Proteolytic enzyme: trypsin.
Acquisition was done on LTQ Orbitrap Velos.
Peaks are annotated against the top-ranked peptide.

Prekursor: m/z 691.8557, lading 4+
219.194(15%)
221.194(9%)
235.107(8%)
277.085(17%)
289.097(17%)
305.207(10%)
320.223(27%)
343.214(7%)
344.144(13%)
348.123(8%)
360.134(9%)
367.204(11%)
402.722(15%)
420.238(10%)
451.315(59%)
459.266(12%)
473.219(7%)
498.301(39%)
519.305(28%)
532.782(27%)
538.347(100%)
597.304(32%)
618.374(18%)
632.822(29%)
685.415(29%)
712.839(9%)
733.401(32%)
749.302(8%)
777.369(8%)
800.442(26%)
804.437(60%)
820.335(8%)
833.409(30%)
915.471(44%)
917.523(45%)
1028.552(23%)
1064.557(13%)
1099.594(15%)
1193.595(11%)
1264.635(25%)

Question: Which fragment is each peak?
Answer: 451.315: y1 +K[iTRAQ8plex] | 538.347: y2 +S | 685.415: y3 +F | 343.214: y3^2+ | 800.442: y4 +D | 915.471: y5 +D | 1028.552: y6 +L | 1099.594: y7 +A | 420.238: b1 +[iTRAQ8plex]-D | 519.305: b2 +V | 618.374: b3 +V | 733.401: b4 +D | 804.437: b5 +A | 917.523: b6 +I | 1064.557: b7 +M[Oxidation] | 1193.595: b8 +E | 1264.635: b9 +A | 235.107: int(FS) | 277.085: int(M[Oxidation]E) | 289.097: int(C[Carbamidomethyl]Q) | 344.144: int(LDD) | 348.123: int(M[Oxidation]EA) | 360.134: int(AC[Carbamidomethyl]Q) | 473.219: int(AC[Carbamidomethyl]QL)

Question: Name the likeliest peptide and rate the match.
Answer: [iTRAQ8plex]-DVVDAIM[Oxidation]EAC[Carbamidomethyl]QLALDDFSK[iTRAQ8plex]
Conf.: very high

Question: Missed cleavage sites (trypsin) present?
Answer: No missed cleavages.

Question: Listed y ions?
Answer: y1, y2, y3, y4, y5, y6 and y7.